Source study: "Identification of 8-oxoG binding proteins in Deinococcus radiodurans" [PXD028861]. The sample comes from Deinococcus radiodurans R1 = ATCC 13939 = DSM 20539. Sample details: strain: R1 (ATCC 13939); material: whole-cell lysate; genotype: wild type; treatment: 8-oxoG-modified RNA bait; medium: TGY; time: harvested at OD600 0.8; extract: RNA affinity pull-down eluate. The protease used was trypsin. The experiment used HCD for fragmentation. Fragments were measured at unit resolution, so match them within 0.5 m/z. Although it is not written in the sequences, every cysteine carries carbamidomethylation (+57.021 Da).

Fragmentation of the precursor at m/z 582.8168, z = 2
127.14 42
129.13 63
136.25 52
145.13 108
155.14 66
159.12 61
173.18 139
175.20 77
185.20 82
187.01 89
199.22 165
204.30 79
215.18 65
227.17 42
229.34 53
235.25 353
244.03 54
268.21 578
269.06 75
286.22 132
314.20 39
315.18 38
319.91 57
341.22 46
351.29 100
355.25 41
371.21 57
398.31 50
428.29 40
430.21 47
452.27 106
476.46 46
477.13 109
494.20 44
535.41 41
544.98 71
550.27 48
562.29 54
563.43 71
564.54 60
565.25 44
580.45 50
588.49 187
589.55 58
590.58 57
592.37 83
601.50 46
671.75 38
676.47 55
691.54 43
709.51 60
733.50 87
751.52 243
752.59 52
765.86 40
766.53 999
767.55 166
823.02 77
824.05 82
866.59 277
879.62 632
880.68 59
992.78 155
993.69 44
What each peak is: y2 +GK 204.30, y3 +F 351.29, y4 +T 452.27, y5 +Q 580.45, y6 +E 709.51, y7 +G 766.53, y8 +I 879.62, y9 +I 992.78, b2 +AT 173.18, b3 +I 286.22, y1-H2O 129.13, y5-NH3 563.43, y6-H2O 691.54, b2-H2O 155.14, b3-H2O 268.21, a2 145.13, y7 13C 767.55, y8 13C 880.68, y9 13C 993.69
Assignment: ATIIGEQTFGK
Certainty: very strong
Modified residues: none
Chemical formula: C52H85N13O17
Calculated mass: 1163.6186 Da
Error: +0.4 ppm
Share of listed intensity explained: 51%
Cleavages seen: 8 of 10
Source protein: Carboxyl-terminal protease, putative (DR_1551, Q9RU43)
Location: 319-329
Order not shown by the fragments: A1-T2, G10-K11